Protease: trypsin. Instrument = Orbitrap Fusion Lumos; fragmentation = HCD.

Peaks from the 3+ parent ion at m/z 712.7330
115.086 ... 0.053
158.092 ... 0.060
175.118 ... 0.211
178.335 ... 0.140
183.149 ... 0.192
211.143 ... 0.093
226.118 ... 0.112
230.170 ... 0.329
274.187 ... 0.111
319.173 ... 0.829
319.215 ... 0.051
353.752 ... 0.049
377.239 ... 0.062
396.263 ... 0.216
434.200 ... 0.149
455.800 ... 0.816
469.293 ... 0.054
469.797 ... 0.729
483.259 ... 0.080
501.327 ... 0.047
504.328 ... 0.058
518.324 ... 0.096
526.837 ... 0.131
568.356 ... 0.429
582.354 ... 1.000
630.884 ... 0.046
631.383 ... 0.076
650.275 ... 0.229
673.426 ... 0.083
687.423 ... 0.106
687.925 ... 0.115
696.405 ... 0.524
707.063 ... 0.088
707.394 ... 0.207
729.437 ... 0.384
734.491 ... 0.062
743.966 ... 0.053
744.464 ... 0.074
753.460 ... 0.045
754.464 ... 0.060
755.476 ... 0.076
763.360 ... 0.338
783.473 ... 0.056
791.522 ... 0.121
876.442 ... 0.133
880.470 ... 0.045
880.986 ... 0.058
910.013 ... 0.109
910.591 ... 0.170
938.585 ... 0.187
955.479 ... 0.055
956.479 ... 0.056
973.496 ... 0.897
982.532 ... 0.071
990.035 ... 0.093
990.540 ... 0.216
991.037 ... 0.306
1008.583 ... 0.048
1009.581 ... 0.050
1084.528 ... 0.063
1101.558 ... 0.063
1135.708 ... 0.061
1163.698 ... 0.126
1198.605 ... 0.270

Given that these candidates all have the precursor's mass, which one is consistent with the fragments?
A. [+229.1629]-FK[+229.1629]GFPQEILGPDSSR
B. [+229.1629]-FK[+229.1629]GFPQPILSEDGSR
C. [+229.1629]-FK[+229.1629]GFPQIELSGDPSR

B; [+229.1629]-FK[+229.1629]GFPQPILSEDGSR. The matched b and y ions number 14 for A, 21 for B and 14 for C.

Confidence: firm, 99%
Marked peaks: 158.09 y1-NH3, 175.12 y1, 183.15 internal-PI-CO, 211.14 internal-PI, 226.12 internal-PQ, 230.17 cleaved tag, 319.17 y3, 377.24 b1, 396.26 b3^2+, 434.20 y4, 469.80 b4^2+, 518.32 b5^2+, 582.35 b6^2+, 630.88 b7^2+, 650.28 y6, 687.42 b8^2+, 687.93 b8^2+ iso1, 707.06 precursor-NH3^3+, 707.39 precursor-NH3^3+ iso1, 734.49 b2, 743.97 b9^2+, 744.46 b9^2+ iso1, 763.36 y7, 791.52 b3, 876.44 y8, 910.59 a4, 938.59 b4, 955.48 y9-H2O, 956.48 y9-H2O iso1, 973.50 y9, 1084.53 y10-NH3, 1101.56 y10, 1135.71 a6, 1163.70 b6, 1198.61 y11